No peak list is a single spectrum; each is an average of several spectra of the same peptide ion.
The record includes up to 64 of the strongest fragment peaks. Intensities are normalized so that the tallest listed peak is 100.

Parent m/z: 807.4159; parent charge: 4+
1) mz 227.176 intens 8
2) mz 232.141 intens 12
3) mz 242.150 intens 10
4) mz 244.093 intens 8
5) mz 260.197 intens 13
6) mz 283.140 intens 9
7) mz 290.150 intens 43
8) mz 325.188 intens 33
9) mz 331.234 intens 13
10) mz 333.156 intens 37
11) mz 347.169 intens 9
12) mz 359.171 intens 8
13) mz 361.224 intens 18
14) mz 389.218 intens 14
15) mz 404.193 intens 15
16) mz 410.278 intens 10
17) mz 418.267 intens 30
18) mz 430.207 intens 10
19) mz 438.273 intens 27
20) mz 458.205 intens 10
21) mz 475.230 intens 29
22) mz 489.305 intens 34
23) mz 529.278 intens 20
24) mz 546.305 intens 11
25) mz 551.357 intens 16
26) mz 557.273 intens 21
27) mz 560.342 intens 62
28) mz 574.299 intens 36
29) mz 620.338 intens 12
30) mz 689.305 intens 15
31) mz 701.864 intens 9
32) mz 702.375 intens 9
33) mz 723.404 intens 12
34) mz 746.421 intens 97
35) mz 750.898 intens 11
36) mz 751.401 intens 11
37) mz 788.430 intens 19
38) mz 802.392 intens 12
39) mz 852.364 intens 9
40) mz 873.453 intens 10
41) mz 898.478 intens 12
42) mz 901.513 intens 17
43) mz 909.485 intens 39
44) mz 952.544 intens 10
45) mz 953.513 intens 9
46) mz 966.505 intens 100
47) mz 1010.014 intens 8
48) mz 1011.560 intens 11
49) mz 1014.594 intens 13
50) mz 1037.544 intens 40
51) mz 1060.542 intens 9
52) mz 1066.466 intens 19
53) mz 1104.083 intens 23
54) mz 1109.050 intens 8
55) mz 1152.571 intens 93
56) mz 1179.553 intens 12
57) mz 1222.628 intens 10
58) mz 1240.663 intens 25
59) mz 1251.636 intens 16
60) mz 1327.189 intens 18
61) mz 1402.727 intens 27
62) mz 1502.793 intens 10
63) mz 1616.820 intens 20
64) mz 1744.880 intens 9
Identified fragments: 260.197 -> y2, 331.234 -> y3, 418.267 -> y4, 489.305 -> y5, 560.342 -> y6, 746.421 -> y7, 909.485 -> y8, 966.505 -> y9, 1037.544 -> y10, 1152.571 -> y11, 1251.636 -> y12, 1327.189 -> y25^2+, 333.156 -> b3, 404.193 -> b4, 475.230 -> b5, 574.299 -> b6, 898.478 -> b9, 1011.560 -> b10, 458.205 -> b5-17, 557.273 -> b6-17, 546.305 -> a6, 227.176 -> int IL, 242.150 -> int AAV, 244.093 -> int DAG, 290.150 -> int FAA, 325.188 -> int PLN, 347.169 -> int QFA, 389.218 -> int FAAV, 438.273 -> int PLNI, 551.357 -> int PLNIL
Peptide call: GQFAAVPLNILGDKTTADYVDAGYWAASAIK 0.99
Molecular formula: C148H224N36O45
Calculated mass: 3225.6346 Da
Bond coverage: 17 of 30
Taxon: Escherichia coli

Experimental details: Organism of origin: Escherichia coli. MS/MS fragmentation: HCD.